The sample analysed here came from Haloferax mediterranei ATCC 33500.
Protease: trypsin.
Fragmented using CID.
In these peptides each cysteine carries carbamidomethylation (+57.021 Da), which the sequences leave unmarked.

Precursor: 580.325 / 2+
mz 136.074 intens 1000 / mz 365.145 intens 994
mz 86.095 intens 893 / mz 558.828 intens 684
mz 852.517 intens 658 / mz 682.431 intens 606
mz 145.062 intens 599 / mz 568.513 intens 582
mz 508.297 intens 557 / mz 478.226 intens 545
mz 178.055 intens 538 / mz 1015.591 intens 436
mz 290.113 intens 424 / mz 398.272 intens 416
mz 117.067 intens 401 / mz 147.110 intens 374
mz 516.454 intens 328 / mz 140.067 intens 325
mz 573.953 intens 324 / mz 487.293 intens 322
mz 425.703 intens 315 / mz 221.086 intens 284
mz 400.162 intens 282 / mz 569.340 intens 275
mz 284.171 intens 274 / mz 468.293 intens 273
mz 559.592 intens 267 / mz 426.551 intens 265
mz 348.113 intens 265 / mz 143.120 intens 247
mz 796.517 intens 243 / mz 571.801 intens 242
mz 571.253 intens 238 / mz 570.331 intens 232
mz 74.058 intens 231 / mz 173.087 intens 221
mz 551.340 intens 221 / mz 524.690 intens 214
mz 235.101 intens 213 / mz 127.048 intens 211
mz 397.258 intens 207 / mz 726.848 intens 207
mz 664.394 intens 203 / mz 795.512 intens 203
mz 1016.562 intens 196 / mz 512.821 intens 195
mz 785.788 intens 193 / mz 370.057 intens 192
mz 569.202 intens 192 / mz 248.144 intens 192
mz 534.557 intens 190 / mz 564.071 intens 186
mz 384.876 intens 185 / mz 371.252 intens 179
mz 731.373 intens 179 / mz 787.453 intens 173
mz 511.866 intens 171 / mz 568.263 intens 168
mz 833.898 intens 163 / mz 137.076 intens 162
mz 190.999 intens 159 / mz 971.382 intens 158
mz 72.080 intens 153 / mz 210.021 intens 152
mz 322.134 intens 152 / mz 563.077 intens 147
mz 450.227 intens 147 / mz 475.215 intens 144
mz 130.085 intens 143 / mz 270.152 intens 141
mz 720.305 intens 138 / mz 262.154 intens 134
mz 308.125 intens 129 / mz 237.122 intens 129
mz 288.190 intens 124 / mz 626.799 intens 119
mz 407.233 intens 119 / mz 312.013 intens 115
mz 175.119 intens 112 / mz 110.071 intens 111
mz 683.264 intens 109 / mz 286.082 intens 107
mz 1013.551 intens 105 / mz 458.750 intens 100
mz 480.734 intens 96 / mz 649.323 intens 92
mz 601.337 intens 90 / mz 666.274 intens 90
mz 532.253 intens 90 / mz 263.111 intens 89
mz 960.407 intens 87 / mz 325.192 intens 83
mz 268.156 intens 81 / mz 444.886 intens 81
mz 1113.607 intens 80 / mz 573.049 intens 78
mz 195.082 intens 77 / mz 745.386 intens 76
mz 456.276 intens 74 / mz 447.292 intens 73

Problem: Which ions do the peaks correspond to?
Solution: [(147.110, "y1 +K"), (284.171, "y2 +H"), (397.258, "y3 +I"), (468.293, "y4 +A"), (569.340, "y5 +T"), (682.431, "y6 +L"), (795.512, "y7 +I"), (852.517, "y8 +G"), (1015.591, "y9 +Y"), (508.297, "y9++"), (145.062, "b1 +[Carbamyl]-T"), (308.125, "b2 +Y"), (365.145, "b3 +G"), (478.226, "b4 +I"), (1013.551, "b9"), (130.085, "y1-NH3"), (551.340, "y5-H2O"), (290.113, "b2-H2O"), (745.386, "b7-H2O"), (117.067, "a1"), (86.095, "L/I immonium"), (110.071, "H immonium"), (136.074, "Y immonium"), (137.076, "Y immonium 13C")]

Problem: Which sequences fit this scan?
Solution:
- [Carbamyl]-TYGILTAIHK (probable, 90%)

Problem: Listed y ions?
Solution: y1, y2, y3, y4, y5, y6, y7, y8 and y9.

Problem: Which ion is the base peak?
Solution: Identity of m/z 136.074: Y immonium - the immonium ion of tyrosine.